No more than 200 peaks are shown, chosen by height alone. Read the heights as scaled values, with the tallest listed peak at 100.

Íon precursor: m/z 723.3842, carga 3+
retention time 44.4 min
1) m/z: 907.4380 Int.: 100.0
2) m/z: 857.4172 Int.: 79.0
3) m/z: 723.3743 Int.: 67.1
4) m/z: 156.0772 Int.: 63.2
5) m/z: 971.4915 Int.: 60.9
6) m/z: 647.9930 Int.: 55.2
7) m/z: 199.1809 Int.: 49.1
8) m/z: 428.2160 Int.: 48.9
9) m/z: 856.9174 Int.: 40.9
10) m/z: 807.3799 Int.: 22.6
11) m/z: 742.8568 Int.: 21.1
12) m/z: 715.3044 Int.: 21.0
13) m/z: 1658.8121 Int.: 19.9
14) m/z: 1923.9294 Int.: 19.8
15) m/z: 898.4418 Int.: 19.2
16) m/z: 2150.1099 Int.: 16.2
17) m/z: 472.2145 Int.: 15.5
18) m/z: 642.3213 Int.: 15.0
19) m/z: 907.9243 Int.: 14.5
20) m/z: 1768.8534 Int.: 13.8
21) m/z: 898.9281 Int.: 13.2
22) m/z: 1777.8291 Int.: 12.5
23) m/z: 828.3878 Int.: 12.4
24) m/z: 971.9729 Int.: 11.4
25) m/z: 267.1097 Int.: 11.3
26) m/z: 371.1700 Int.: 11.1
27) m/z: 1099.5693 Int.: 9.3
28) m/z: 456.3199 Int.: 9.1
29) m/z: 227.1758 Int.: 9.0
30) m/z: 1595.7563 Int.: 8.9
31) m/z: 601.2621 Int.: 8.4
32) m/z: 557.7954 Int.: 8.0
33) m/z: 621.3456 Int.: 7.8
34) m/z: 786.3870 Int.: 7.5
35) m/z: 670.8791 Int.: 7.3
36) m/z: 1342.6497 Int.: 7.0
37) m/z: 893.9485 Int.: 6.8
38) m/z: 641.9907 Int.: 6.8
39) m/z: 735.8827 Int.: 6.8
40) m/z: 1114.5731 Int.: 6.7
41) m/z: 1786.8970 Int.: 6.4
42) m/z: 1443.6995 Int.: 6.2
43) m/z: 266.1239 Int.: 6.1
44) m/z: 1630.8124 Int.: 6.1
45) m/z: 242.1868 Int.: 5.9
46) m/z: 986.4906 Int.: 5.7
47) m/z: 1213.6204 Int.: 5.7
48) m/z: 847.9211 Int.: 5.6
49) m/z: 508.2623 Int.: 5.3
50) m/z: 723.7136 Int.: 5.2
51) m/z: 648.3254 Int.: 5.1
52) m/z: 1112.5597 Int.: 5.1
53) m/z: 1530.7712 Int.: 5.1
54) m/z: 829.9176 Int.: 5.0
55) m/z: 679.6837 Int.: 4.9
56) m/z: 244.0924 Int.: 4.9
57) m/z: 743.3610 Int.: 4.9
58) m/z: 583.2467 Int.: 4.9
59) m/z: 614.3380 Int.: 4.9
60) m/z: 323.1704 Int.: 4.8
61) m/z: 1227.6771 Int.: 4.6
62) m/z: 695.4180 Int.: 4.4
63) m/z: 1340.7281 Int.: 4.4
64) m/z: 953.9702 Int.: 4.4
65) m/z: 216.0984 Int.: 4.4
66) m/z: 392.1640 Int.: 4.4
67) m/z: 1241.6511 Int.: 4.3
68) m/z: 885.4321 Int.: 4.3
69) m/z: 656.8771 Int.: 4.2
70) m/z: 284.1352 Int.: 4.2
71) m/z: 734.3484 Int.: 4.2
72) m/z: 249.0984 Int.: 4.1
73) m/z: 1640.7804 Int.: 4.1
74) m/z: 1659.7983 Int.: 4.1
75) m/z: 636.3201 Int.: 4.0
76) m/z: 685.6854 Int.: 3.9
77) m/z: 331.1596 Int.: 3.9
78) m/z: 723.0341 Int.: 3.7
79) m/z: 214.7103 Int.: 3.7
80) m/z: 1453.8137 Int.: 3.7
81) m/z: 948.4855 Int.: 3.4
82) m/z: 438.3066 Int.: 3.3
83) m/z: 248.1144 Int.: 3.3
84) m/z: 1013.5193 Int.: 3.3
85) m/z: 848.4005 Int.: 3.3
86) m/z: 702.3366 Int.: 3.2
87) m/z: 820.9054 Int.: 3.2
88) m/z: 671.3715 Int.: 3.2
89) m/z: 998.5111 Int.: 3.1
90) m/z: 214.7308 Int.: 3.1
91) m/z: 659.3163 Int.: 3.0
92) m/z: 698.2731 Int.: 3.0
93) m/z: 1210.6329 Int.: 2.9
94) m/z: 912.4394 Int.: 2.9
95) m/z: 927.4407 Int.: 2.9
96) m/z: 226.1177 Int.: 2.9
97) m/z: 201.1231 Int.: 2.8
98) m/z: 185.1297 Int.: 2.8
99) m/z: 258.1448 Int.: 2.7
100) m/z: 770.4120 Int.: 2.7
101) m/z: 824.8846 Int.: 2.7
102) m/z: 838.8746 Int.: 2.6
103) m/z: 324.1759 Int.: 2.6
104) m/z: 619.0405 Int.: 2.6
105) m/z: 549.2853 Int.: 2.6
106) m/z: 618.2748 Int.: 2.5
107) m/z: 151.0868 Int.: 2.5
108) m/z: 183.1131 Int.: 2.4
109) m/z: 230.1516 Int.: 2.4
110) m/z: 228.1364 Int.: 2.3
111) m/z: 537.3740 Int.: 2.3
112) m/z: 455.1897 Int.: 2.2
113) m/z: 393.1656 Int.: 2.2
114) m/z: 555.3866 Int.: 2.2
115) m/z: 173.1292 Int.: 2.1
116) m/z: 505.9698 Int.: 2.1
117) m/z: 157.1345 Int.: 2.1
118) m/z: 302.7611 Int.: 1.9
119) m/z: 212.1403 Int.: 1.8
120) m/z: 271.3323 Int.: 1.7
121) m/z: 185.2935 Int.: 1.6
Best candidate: LIKTVETRDGQVINETSQH (near certain)
Chemical formula: C91H154N28O33; Calculated mass: 2167.1233 Da
Peak labels:
- 156.08: y1
- 173.13: int. TV-CO
- 183.11: int. TV-H2O
- 199.18: a2
- 201.12: int. TV
- 212.14: int. KT-H2O
- 216.10: int. SQ
- 227.18: b2
- 228.14: int. QV
- 230.15: int. KT
- 242.19: int. IK
- 244.09: int. NE
- 266.12: y2-H2O
- 267.11: y2-NH3
- 284.14: y2
- 371.17: y3
- 438.31: b4-H2O
- 455.19: y4-NH3
- 456.32: b4
- 472.21: y4
- 537.37: b5-H2O
- 555.39: b5
- 583.25: y5-H2O
- 601.26: y5
- 621.35: b11²⁺
- 647.99: y17³⁺
- 648.33: y17³⁺ M+1
- 670.88: b12²⁺
- 685.69: y18³⁺
- 698.27: y6-NH3
- 715.30: y6
- 734.35: y13-NH3²⁺
- 742.86: y13²⁺
- 743.36: y13²⁺ M+1
- 807.38: y14²⁺
- 828.39: y7
- 847.92: y15-H2O²⁺
- 848.40: y15-NH3²⁺
- 856.92: y15²⁺
- 857.42: y15²⁺ M+1
- 898.44: y16-H2O²⁺
- 898.93: y16-NH3²⁺
- 907.44: y16²⁺
- 927.44: y8
- 971.49: y17²⁺
- 998.51: b18-NH3²⁺
- 1453.81: b13
- 1595.76: y14-H2O
- 1923.93: y17-H2O

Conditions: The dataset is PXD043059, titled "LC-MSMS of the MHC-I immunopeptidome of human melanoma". The sample originates from Homo sapiens. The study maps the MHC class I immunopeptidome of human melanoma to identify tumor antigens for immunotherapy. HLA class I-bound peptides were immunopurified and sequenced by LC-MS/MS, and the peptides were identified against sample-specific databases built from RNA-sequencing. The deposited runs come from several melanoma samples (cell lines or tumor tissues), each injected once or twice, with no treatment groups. The sample: extract: MHC class I immunoprecipitated peptides. Data were acquired on peptides that had not been treated with a protease. The mass spectrometer used for acquisition was orbitrap.